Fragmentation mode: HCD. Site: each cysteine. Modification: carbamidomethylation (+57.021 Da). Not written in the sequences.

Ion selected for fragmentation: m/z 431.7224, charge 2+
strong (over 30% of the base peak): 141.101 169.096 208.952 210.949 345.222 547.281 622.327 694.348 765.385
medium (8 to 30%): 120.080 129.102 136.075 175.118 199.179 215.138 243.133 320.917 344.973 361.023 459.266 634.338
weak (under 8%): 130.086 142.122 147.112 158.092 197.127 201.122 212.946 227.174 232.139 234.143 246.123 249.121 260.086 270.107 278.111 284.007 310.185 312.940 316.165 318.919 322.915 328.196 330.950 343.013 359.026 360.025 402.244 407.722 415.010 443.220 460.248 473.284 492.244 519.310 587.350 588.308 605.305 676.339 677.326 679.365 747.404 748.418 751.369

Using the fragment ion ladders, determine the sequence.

Precursor at m/z 431.7224 and 2+, hence neutral mass 861.430 Da.

y series, C-terminal end first, starting from the mass of water plus a proton (19.018):
y1 175.118: +156.100 = R
y3 345.222: +170.104 = a gap that may be A + V, or G + L/I (this step gives no order)
y4 460.248: +115.026 = D
y5 547.281: +87.033 = S
y6 694.348: +147.067 = F
y7 765.385: +71.037 = A
From the last y ion to the whole peptide (MH+): 97.05 = P

b series | from N-terminus | start H+ (1.007):
b2 169.096: +168.089 = a gap that may be A + P (this step gives no order)
b3 316.165: +147.069 = F

Reading, N- to C-terminus: PAFSD{170.104}R (unresolved stretches are given as masses).

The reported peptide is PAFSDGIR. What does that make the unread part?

Gap 170.104 -> GI (170.106)
Calculated mass 861.434 Da; observed 861.430 Da.

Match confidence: confident
Assigned peaks:
y1 +R: 175.118
y3 +GI: 345.222
y4 +D: 460.248
y5 +S: 547.281
y6 +F: 694.348
y7 +A: 765.385
b2 +PA: 169.096
b3 +F: 316.165
y1-NH3: 158.092
y3-NH3: 328.196
y4-NH3: 443.220
y6-H2O: 676.339
y6-NH3: 677.326
a2: 141.101
int. SDG: 260.086
immonium F: 120.080